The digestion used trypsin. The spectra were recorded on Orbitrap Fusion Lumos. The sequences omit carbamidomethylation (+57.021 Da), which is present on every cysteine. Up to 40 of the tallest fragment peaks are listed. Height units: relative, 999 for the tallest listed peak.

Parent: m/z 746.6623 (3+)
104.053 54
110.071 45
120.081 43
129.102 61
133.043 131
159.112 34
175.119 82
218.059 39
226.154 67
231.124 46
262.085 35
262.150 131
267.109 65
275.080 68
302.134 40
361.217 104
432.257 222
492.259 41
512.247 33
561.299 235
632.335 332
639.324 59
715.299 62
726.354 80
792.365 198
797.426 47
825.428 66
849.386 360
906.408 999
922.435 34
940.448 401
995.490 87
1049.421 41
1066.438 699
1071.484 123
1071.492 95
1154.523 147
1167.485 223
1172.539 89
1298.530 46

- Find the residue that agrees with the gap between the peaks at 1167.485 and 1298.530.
  A residue mass of 131.040, that of methionine (M), matches the observed gap of 131.045.

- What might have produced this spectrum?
  PKHEFSVDMTCGGCAEAVSR [confident, 98%]

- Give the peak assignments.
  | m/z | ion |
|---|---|
| 104.053 | imm(M) |
| 110.071 | imm(H) |
| 120.081 | imm(F) |
| 133.043 | imm(C(cam)) |
| 175.119 | y1 |
| 218.059 | internal CG |
| 226.154 | b2 |
| 262.085 | internal TC |
| 262.150 | y2 |
| 267.109 | internal HE |
| 275.080 | internal CGG |
| 302.134 | internal SVD |
| 361.217 | y3 |
| 432.257 | y4 |
| 492.259 | b4 |
| 561.299 | y5 |
| 632.335 | y6 |
| 639.324 | b5 |
| 715.299 | b13-NH3++ |
| 726.354 | b6 |
| 792.365 | y7 |
| 797.426 | a7 |
| 825.428 | b7 |
| 849.386 | y8 |
| 906.408 | y9 |
| 922.435 | b8-H2O |
| 940.448 | b8 |
| 1049.421 | y10-NH3 |
| 1066.438 | y10 |
| 1071.492 | b9 |
| 1154.523 | b10-H2O |
| 1167.485 | y11 |
| 1172.539 | b10 |
| 1298.530 | y12 |